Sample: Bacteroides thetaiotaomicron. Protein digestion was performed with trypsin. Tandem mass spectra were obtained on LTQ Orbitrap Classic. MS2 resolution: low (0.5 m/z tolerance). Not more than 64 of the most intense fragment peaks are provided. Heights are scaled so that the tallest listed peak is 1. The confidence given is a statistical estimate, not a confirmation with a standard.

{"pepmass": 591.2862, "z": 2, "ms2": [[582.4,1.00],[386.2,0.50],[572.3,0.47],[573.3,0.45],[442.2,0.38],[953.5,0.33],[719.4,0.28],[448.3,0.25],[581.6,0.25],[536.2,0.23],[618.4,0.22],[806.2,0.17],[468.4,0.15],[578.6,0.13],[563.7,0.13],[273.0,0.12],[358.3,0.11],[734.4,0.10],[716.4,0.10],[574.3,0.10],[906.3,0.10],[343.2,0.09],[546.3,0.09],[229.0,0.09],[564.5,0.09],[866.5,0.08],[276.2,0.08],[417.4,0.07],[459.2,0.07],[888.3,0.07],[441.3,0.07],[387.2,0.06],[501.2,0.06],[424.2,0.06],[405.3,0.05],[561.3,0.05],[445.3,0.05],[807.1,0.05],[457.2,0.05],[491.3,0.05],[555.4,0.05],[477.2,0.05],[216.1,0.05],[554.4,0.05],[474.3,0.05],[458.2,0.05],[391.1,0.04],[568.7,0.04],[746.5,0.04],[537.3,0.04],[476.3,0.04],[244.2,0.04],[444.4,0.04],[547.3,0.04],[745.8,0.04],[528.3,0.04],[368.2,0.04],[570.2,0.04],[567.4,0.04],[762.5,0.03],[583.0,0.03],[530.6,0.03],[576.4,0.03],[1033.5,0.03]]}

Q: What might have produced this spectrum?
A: LDSFTGIGDEK - near certain, 99%

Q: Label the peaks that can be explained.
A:
582.4  parent-H2O²⁺
953.5  y9
719.4  y7
448.3  y4
536.2  a5
618.4  y6
468.4  y9-H2O²⁺
734.4  b7
716.4  b7-H2O
906.3  b9
546.3  b5-H2O
229.0  b2
866.5  y8
276.2  y2
888.3  b9-H2O
561.3  y5
445.3  b4-H2O
391.1  y3
547.3  b5-H2O iso1

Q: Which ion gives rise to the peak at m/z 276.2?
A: m/z 276.2 is y2: the last 2 residues (EK), charge 1+.